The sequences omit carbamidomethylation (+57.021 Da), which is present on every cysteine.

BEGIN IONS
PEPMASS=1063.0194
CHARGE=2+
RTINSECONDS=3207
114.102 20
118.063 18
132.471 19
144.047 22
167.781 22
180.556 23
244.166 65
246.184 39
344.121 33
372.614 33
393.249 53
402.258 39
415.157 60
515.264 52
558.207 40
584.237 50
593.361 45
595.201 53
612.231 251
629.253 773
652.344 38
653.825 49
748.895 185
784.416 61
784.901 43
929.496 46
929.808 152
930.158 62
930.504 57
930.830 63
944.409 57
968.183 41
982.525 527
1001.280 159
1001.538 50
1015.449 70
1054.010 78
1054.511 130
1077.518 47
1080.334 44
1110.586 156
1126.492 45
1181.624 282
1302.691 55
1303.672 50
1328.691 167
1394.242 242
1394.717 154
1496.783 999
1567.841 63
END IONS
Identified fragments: 246.184 (y(2) +VK); 393.249 (y(3) +F); 593.361 (y(5) +TV); 982.525 (y(8) +PQ(+0.98)Y); 1110.586 (y(9) +Q); 1181.624 (y(10) +A); 1328.691 (y(11) +F); 1496.783 (y(13) +PA); 748.895 (y(13)++); 784.416 (y(14)++ +A); 629.253 (b(6)); 944.409 (b(9) +PAF); 1015.449 (b(10) +A); 612.231 (b(6)-NH3); 1126.492 (b(11)-NH3); 1054.010 (precursor-H2O++); 1054.511 (precursor-NH3++); 344.121 (internal NDN); 415.157 (internal NDNA); 515.264 (internal PAFAQ)
First choice: DVNDNAPAFAQPQ(+0.98)YTVFVK
Assignment confidence: 99%
Next best: none in contention
Mods: deamidation on Q13 | Molecular formula: C97H141N23O31 | Explained intensity: 69% | Taxon: Homo sapiens | Observed mass: 2124.024 Da

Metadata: Sample: Homo sapiens. The method of fragmentation was HCD.